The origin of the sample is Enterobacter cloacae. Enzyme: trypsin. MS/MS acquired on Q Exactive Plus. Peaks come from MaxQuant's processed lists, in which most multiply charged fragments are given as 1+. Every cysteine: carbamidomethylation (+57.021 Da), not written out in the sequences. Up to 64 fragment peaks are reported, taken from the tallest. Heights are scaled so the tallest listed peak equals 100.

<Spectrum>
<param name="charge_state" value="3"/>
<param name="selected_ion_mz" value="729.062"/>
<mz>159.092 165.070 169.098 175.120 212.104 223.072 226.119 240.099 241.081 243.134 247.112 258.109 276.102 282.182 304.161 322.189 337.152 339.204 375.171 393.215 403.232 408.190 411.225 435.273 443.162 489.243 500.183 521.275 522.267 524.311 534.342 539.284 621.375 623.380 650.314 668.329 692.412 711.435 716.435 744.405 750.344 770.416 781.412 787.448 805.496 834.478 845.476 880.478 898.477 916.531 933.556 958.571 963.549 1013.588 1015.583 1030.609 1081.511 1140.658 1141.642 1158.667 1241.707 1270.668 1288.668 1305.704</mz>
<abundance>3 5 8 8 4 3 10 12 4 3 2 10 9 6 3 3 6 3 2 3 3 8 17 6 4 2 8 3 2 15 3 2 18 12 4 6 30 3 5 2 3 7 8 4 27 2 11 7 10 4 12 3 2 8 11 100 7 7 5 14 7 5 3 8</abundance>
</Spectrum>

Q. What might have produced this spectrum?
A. EQPALELVM[+15.9949]QPQLASVLFR, secure

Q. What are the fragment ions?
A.
175.12 → y1
322.19 → y2
435.27 → y3
534.34 → y4
621.38 → y5
692.41 → y6
805.50 → y7
933.56 → y8
1030.61 → y9
1158.67 → y10
1305.70 → y11
258.11 → b2
539.28 → b5
668.33 → b6
781.41 → b7
880.48 → b8
916.53 → y8-NH3
1013.59 → y9-NH3
1140.66 → y10-H2O
1141.64 → y10-NH3
1241.71 → y11-CH4SO
1288.67 → y11-NH3
240.10 → b2-H2O
241.08 → b2-NH3
337.15 → b3-H2O
408.19 → b4-H2O
521.28 → b5-H2O
650.31 → b6-H2O
169.10 → internal PA
226.12 → internal QP
243.13 → internal LE
247.11 → internal VM[+15.9949]
276.10 → internal M[+15.9949]Q
282.18 → internal PAL
339.20 → internal PQL
375.17 → internal VM[+15.9949]Q
411.23 → internal PALE
489.24 → internal ELVM[+15.9949]
524.31 → internal PALEL
623.38 → internal PALELV

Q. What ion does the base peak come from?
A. The m/z 1030.609 peak is y9, meaning the last 9 residues (PQLASVLFR), charge 1+.